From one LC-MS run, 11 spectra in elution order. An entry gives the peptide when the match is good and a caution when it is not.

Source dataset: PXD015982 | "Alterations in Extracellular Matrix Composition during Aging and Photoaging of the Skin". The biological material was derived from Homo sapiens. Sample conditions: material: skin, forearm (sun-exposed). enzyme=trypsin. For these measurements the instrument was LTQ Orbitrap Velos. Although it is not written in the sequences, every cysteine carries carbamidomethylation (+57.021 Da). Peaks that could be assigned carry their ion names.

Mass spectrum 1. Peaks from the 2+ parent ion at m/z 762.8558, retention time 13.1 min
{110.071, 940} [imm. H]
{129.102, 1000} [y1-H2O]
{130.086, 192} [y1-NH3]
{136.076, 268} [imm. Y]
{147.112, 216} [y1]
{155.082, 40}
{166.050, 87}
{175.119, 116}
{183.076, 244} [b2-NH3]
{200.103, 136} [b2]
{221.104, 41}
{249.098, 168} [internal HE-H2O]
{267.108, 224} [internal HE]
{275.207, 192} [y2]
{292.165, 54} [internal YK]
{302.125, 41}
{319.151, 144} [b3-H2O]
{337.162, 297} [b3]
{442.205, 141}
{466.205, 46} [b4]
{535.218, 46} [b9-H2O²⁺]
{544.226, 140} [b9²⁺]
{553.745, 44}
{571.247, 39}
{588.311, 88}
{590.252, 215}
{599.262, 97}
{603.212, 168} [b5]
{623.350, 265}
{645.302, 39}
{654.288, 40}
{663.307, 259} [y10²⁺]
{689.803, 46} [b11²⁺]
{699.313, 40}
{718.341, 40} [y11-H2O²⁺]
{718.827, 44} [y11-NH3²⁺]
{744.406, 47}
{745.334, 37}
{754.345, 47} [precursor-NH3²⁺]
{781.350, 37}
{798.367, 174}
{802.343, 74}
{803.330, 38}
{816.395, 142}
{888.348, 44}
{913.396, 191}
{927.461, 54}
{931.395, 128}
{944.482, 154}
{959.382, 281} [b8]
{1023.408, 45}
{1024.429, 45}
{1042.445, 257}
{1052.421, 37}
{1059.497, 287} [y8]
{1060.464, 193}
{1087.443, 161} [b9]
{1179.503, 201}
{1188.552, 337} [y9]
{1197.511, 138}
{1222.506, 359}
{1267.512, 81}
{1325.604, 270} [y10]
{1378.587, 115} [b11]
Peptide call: AQHEDQVEQYKK and a sodium ion in place of a proton (+21.982 Da), position not fixed by the fragments
Conf.: highly likely, 90%
Runners-up: none close
Neutral mass: 1523.697 Da

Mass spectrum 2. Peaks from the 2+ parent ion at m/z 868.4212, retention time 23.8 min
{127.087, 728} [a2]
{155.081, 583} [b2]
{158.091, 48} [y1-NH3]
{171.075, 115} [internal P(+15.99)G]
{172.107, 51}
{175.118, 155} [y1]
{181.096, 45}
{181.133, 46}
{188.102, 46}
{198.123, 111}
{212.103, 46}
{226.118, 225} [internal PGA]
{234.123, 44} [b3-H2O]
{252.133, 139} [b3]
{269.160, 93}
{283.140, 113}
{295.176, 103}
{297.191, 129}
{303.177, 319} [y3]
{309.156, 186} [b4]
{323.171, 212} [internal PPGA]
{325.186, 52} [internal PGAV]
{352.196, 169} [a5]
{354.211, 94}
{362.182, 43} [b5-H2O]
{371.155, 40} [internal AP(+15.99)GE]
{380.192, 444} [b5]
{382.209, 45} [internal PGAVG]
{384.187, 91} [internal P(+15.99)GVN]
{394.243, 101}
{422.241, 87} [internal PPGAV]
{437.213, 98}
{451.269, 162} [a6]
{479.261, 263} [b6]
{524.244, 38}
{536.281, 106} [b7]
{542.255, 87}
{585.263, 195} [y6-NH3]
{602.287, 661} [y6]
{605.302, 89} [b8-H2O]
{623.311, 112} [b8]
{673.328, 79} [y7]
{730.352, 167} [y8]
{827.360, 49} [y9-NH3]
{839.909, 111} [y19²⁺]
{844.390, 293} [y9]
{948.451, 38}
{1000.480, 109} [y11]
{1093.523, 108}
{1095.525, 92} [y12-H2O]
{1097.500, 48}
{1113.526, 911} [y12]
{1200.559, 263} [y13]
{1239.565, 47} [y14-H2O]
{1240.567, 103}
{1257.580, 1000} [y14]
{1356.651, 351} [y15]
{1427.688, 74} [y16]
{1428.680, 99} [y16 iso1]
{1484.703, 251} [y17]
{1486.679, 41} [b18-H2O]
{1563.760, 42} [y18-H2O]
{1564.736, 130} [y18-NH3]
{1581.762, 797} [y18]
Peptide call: GPPGAVGSP(+15.99)GVNGAP(+15.99)GEAGR
Conf.: more likely than not, 75%
Runners-up: none close
Neutral mass: 1734.828 Da

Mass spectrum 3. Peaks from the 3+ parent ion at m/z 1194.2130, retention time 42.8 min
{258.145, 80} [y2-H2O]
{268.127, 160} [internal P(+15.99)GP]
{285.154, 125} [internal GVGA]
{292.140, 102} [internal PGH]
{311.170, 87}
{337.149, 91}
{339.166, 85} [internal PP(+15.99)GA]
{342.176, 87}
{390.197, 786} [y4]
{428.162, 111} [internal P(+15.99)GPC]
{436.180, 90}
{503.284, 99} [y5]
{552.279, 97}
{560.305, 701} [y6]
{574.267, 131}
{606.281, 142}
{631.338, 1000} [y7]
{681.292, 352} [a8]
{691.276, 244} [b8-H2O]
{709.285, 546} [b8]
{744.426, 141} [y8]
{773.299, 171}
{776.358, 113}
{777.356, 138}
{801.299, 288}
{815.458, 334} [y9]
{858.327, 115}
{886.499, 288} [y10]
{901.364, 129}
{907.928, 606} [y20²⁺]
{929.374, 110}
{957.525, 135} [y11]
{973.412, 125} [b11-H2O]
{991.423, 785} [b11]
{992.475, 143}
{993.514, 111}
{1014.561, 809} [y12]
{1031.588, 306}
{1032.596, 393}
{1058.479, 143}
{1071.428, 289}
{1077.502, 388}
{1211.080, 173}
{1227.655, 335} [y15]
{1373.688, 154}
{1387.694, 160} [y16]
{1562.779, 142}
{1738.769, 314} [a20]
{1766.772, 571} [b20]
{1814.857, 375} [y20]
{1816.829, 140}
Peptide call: GSEGSPGHPGQP(+15.99)GPP(+15.99)GPP(+15.99)GAP(+15.99)GPCCGGVGAAAIAGIGGEK
Conf.: less likely, 30%
Runners-up: none close
Neutral mass: 3579.617 Da

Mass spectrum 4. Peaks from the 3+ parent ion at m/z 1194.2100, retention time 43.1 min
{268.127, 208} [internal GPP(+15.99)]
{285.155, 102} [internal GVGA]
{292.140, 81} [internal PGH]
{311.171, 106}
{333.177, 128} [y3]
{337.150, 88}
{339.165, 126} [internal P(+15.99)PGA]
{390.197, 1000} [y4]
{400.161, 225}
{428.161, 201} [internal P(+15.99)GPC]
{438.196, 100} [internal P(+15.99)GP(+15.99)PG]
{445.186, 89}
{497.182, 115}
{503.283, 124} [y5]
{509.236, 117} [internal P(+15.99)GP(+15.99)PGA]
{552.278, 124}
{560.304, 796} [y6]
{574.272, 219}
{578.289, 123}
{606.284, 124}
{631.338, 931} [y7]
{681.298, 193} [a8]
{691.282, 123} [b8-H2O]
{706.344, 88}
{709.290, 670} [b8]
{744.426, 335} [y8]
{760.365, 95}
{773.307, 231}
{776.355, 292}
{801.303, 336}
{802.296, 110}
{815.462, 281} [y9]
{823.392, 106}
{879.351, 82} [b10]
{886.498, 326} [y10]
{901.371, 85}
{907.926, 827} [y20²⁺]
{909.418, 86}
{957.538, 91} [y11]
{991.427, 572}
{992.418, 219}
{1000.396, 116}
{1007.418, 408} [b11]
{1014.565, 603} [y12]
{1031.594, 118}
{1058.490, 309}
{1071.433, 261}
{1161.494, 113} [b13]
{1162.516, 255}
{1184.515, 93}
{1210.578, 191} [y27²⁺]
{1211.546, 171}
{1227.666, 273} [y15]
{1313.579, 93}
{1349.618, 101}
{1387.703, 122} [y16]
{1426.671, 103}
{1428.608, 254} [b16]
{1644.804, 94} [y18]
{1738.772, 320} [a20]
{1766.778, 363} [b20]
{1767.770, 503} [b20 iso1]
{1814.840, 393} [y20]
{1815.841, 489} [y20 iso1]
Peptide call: GSEGSPGHP(+15.99)GQPGPP(+15.99)GP(+15.99)PGAP(+15.99)GPCCGGVGAAAIAGIGGEK
Conf.: less likely, 15%
Runners-up: GSEGSPGHP(+15.99)GQPGP(+15.99)PGPP(+15.99)GAP(+15.99)GPCCGGVGAAAIAGIGGEK (less likely, 15%)
Same sequence; the site is what is uncertain.
Neutral mass: 3579.608 Da

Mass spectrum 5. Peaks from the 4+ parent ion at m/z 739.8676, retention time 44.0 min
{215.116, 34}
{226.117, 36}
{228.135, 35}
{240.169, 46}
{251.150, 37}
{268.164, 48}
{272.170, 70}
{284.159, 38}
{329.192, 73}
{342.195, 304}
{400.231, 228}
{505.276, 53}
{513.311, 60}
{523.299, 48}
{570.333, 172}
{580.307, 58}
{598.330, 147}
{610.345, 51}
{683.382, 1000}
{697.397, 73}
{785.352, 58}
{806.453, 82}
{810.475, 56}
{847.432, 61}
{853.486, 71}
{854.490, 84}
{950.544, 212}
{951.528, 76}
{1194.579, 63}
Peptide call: none found
Neutral mass: 2955.441 Da

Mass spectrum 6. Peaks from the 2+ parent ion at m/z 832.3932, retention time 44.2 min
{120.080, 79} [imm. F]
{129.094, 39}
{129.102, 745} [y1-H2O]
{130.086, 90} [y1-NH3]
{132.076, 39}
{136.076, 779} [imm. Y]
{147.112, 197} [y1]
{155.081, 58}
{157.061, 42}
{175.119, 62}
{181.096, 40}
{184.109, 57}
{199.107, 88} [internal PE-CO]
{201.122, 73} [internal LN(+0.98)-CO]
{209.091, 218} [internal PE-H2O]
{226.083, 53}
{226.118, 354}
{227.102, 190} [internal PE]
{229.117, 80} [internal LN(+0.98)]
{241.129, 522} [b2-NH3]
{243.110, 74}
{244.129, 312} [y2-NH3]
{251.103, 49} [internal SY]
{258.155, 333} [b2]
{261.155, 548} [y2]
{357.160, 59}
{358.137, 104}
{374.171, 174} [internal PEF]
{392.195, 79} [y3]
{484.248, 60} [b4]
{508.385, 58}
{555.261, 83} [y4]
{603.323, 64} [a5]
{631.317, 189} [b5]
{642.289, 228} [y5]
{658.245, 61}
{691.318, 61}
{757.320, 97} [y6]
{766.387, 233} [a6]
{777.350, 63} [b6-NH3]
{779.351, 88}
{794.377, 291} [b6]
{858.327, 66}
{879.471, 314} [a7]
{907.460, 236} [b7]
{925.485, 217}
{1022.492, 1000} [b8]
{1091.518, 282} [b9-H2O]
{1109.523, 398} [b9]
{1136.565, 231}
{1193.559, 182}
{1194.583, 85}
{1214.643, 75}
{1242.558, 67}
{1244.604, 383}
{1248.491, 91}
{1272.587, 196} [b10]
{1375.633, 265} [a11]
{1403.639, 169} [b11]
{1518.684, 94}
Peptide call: TRPEFYLN(+0.98)SYMNK
Conf.: almost certain, 99%
Runners-up: none close
Modified residues: deamidation on N8; Formula: C75H110N18O23S; Backbone bonds with an ion: 10 of 12; Neutral mass: 1662.772 Da

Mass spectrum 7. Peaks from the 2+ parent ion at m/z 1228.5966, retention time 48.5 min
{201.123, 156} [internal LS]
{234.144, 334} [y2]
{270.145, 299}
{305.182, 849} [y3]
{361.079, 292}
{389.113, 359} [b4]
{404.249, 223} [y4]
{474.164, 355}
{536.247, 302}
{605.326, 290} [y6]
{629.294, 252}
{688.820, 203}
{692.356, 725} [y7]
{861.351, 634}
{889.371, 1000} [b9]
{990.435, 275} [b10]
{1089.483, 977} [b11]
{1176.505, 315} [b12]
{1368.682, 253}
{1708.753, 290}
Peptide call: M(+15.99)SGD(-18.01)LSSNVTVSVTSSTISSNVASK
Conf.: less likely, 25%
Runners-up: M(+15.99)S(-18.01)GDLSSNVTVSVTSSTISSNVASK (less likely, 10%)
Same sequence; the site is what is uncertain.
Neutral mass: 2455.179 Da

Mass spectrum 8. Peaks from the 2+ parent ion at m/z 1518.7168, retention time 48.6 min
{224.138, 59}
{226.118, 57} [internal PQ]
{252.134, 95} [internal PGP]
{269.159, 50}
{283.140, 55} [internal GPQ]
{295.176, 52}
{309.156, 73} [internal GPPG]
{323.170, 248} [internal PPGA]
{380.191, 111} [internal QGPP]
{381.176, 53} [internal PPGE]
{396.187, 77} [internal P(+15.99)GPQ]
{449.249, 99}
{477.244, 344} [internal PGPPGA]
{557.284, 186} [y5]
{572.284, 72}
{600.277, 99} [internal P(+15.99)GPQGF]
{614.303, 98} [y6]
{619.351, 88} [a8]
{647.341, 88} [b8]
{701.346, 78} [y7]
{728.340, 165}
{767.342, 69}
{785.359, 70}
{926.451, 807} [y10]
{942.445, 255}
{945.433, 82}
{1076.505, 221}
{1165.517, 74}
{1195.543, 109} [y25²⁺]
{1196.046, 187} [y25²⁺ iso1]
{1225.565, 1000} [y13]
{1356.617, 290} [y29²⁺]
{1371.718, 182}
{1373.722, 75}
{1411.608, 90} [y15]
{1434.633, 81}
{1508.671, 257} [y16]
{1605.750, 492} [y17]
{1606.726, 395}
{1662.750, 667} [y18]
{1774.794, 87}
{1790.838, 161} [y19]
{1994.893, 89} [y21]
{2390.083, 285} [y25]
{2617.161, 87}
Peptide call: GLPGPPGAP(+15.99)GPQGFQGPPGEP(+15.99)GEPGASGPMGPR
Conf.: less likely, 30%
Runners-up: none close
Neutral mass: 3035.419 Da

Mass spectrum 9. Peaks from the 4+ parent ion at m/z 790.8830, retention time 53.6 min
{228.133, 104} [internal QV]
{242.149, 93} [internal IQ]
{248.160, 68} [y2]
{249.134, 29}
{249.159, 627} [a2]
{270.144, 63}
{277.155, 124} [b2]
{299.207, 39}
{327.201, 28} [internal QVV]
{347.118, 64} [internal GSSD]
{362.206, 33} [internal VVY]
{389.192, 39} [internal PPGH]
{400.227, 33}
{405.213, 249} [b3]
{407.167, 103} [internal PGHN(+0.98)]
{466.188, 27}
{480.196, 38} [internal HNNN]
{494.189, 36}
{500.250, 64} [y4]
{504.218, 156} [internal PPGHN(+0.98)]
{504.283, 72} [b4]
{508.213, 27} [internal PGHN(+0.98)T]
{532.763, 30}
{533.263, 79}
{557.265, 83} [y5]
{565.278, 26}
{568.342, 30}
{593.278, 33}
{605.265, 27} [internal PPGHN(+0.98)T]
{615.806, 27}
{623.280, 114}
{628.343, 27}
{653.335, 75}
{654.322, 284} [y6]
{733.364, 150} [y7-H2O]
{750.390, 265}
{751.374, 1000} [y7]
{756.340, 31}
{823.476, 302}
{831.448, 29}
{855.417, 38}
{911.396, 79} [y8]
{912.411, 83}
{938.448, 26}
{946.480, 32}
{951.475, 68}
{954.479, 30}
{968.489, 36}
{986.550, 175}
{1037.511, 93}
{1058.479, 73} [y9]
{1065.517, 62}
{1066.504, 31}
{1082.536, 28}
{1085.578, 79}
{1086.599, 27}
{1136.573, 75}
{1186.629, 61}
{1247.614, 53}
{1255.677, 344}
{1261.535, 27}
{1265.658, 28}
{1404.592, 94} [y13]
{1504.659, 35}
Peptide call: YIQVVYLHNNNISVVGSSDFCPPGHN(+0.98)TK
Conf.: more likely than not, 80%
Runners-up: none close
Neutral mass: 3159.503 Da

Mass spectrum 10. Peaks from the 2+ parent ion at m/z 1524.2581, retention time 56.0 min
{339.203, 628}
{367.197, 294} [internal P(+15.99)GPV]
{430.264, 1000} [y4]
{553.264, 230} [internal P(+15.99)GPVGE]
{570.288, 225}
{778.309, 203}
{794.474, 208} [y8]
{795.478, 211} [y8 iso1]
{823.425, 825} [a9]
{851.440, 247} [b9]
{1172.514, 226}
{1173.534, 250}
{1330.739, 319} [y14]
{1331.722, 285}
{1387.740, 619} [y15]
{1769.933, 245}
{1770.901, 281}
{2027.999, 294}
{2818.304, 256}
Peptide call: GIP(+15.99)GPVGEQGLP(+15.99)GSP(+15.99)GPDGPPGPMGPPGLP(+15.99)GLK
Conf.: less likely, 25%
Runners-up: none close
Neutral mass: 3046.502 Da

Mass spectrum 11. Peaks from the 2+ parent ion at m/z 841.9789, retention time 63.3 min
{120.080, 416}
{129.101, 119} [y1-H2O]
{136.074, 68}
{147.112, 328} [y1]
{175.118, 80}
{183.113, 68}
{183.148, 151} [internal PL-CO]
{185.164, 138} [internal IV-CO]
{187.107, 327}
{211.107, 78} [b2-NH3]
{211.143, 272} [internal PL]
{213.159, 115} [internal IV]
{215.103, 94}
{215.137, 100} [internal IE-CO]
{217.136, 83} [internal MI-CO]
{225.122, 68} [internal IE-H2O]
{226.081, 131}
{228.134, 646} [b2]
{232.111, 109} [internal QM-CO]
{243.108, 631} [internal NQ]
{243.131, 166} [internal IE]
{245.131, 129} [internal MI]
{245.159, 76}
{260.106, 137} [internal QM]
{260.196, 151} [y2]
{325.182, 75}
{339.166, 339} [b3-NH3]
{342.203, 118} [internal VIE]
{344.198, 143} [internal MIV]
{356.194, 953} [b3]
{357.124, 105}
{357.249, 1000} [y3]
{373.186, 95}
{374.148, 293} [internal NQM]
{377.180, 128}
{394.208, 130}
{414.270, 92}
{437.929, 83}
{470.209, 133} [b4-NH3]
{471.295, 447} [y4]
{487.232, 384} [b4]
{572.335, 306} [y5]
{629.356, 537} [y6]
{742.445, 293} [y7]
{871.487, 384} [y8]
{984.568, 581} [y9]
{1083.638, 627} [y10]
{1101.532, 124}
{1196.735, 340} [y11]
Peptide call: LNQMIVIELGTNPLK
Conf.: almost certain, 99%
Runners-up: none close
Modified residues: none; Formula: C75H131N19O22S; Backbone bonds with an ion: 13 of 14; Neutral mass: 1681.943 Da; Termini: one end was not made by the enzyme